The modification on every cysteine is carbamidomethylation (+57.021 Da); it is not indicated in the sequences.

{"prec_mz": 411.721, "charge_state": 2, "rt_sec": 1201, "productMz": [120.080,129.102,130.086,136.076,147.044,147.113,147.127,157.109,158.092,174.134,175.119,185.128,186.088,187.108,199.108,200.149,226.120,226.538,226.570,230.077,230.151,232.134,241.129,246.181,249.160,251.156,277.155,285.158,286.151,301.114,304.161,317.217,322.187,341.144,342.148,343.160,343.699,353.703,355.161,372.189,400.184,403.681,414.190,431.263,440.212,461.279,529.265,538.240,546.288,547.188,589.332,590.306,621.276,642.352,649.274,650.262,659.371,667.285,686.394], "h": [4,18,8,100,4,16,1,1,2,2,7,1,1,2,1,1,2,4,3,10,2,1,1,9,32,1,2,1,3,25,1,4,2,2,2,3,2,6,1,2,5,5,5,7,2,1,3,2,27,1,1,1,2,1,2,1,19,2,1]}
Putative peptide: YIDNAVK (0.99)
Mods: none | Theoretical neutral mass: 821.4283 Da | Backbone bonds with an ion: 6 of 6 | Source protein: Uncharacterized protein (Ferpe_1340, H9UD24) | Taxon: Fervidobacterium pennivorans | Neutral mass: 821.427 Da | Order not shown by the fragments: none
Labelled peaks:
mz,ion
129.102,y1-H2O
130.086,y1-NH3
136.076,imm. Y
147.113,y1
158.092,internal-NA-CO
186.088,internal-NA
230.077,internal-DN
246.181,y2
249.160,a2
277.155,b2
285.158,internal-NAV
301.114,internal-DNA
317.217,y3
343.160,internal-IDN
400.184,internal-DNAV
431.263,y4
529.265,y5-NH3
546.288,y5
642.352,y6-NH3
659.371,y6

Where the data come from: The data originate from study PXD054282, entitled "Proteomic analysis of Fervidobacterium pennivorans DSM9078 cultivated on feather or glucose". The biological material was derived from Fervidobacterium pennivorans DSM 9078. Experimental condition: strain: DSM 9078; genome: CP003260. Protease for the digest: trypsin. The measurements were made on Orbitrap Exploris 480.